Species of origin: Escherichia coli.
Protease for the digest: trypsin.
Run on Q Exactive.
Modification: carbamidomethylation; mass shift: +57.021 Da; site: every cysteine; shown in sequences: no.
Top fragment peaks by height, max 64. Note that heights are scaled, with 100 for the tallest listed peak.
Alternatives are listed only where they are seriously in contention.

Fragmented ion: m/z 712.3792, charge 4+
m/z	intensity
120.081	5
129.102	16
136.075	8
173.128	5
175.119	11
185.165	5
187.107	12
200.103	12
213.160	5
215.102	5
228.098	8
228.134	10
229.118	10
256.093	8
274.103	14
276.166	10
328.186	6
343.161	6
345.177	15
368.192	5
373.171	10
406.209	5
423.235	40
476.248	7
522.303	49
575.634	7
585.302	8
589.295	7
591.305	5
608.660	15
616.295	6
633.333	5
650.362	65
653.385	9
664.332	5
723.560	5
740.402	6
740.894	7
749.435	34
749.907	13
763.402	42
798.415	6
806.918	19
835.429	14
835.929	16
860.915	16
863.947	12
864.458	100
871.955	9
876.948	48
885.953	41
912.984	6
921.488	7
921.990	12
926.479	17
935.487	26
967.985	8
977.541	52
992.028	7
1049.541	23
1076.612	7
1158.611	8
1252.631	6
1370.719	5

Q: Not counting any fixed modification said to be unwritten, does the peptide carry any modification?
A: No, nothing to report.

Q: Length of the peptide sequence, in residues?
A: 27 residues.

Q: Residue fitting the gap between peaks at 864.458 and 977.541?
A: Taking the difference yields 113.083, in agreement with leucine or isoleucine (L/I), residue mass 113.084.

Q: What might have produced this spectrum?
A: ASDVKDSSLRVPNGVSGTVIDVQVFTR (confidence 0.99)

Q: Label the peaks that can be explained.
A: 120.08 is Imm-F, 175.12 is y1+, 185.17 is internal-VI-CO, 187.11 is internal-VS, 213.16 is internal-VI, 215.10 is internal-DV, 228.13 is internal-VQ, 229.12 is internal-ID, 256.09 is b3-H2O+, 274.10 is b3+, 276.17 is y2+, 328.19 is internal-VID, 343.16 is b7-H2O++, 345.18 is a4+, 368.19 is internal-VPNG, 373.17 is b4+, 406.21 is y3-NH3+, 423.24 is y3+, 476.25 is b14+++, 522.30 is y4+, 616.30 is b6+, 633.33 is y5-NH3+, 650.36 is y5+, 749.44 is y6+, 763.40 is b15++, 806.92 is b16++, 835.43 is b17++, 835.93 is b17++ 13C, 864.46 is y7+, 876.95 is b18-H2O++, 885.95 is b18++, 926.48 is b19-H2O++, 935.49 is b19++, 977.54 is y8+, 992.03 is b20++, 1049.54 is b21++, 1076.61 is y9+, 1158.61 is b11+

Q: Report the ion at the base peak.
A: Peak m/z 864.458 -> y7+: the last 7 residues (DVQVFTR), charge 1+.

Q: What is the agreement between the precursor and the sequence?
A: From the calculated m/z, 712.3806, an error of -2.0 ppm follows.

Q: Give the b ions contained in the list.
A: b3, b4, b6, b11, b14, b15, b16, b17, b18, b19, b20 and b21.

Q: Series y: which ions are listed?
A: y1, y2, y3, y4, y5, y6, y7, y8 and y9.